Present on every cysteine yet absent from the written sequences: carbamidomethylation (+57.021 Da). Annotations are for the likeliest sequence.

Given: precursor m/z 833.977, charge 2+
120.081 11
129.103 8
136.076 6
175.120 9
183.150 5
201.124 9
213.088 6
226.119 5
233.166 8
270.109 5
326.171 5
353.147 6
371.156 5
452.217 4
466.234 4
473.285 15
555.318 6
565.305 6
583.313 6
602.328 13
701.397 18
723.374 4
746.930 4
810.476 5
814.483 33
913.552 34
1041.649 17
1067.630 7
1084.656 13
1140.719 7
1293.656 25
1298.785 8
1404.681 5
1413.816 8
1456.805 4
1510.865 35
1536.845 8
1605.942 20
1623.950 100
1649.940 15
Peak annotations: {"175.120": "y1", "473.285": "y4", "602.328": "y5", "701.397": "y6", "814.483": "y7", "913.552": "y8", "1084.656": "y9", "1456.805": "y13", "326.171": "b3", "583.313": "b6", "746.930": "b14^2+", "1067.630": "y9-NH3", "1536.845": "y14-NH3", "466.234": "b5-H2O", "565.305": "b6-H2O", "183.150": "a2", "555.318": "a6", "270.109": "int(PDG)", "371.156": "int(PDGT)"}
Shortlist:
1) LPDGTVK[+43.0058]VLVEGLQR, highly likely, 85%
Formula: C73H127N21O23
Monoisotopic mass: 1665.9414 Da
Intensity explained: 39%
Bonds covered: 9 of 14
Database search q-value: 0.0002

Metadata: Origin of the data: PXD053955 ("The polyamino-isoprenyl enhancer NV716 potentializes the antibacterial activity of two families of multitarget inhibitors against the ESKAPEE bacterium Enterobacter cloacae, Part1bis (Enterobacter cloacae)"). Origin (species): Enterobacter cloacae. Sample conditions: strain: ATCC 23355; material: cell lysate; extract: streptavidin enrichment of click-labelled proteins. Digestion enzyme: trypsin. What were the spectra measured on? Q Exactive Plus. Where isotope peaks gave a fragment's charge, it was converted to its singly charged m/z.